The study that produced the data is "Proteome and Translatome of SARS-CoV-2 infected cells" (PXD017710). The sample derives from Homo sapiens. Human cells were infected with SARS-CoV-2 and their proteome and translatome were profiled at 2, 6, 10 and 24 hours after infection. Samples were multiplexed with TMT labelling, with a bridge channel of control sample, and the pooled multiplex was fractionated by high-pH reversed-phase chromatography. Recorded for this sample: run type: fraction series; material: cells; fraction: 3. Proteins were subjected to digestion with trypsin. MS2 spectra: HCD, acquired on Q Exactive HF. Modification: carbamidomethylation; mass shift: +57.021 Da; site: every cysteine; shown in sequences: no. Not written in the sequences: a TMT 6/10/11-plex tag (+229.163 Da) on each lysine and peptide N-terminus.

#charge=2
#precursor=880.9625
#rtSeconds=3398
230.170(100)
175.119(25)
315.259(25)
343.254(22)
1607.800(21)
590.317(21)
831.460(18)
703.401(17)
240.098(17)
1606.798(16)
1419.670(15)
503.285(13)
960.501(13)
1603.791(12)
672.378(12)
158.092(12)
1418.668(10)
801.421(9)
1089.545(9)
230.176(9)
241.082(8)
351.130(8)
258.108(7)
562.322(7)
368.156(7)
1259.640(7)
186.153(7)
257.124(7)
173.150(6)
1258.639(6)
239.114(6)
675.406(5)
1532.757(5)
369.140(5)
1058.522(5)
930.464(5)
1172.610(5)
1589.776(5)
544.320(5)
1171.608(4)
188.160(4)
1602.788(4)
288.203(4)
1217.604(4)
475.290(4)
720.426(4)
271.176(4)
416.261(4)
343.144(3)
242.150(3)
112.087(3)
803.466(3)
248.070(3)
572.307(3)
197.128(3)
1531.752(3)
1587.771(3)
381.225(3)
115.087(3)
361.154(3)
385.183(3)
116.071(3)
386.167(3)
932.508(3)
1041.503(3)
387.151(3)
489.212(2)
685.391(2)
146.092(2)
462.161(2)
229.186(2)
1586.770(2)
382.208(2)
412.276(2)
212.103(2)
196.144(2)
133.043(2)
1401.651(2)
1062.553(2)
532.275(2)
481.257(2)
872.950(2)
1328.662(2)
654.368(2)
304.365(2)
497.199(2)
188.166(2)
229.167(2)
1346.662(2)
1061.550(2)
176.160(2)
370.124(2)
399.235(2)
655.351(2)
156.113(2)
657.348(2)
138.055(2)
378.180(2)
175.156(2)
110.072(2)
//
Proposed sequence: ICSLQEEQQQLR (confidence 99%)
Formula: C70[13C]4H126N21[15N]O25S; Protein: RUN and FYVE domain-containing protein 1 (RUFY1, Q96T51); Position in protein: 350-361; Residues whose order the peaks leave open: none
Fragment ions: y1 at 175.12, y2 at 288.20, y3 at 416.26, y4 at 544.32, y5 at 672.38, y6 at 801.42, y7 at 930.46, y8 at 1058.52, y9 at 1171.61, y10 at 1258.64, y11 at 1418.67, b1 at 343.25, b2 at 503.29, b3 at 590.32, b4 at 703.40, b5 at 831.46, b6 at 960.50, b7 at 1089.55, b8 at 1217.60, y1-NH3 at 158.09, y2-NH3 at 271.18, y3-NH3 at 399.24, y5-NH3 at 655.35, y8-NH3 at 1041.50, y11-NH3 at 1401.65, b3-H2O at 572.31, b4-H2O at 685.39, a1 at 315.26, a2 at 475.29, a3 at 562.32, a4 at 675.41, a5 at 803.47, a6 at 932.51, a7 at 1061.55, internal QE-H2O at 240.10, internal LQ at 242.15, internal CS at 248.07, internal QQ at 257.12, internal QE at 258.11, internal CSL-H2O at 343.14, internal CSL at 361.15, internal EQQ-H2O at 368.16, internal QEE-H2O at 369.14, internal QQQ at 385.18, internal EQQ at 386.17, internal QEE at 387.15, internal CSLQ at 489.21, immonium R-NH3 at 112.09, immonium C(cam) at 133.04, intact tag at 230.17, a7 isotope at 1062.55, y9 isotope at 1172.61, y10 isotope at 1259.64, y11 isotope at 1419.67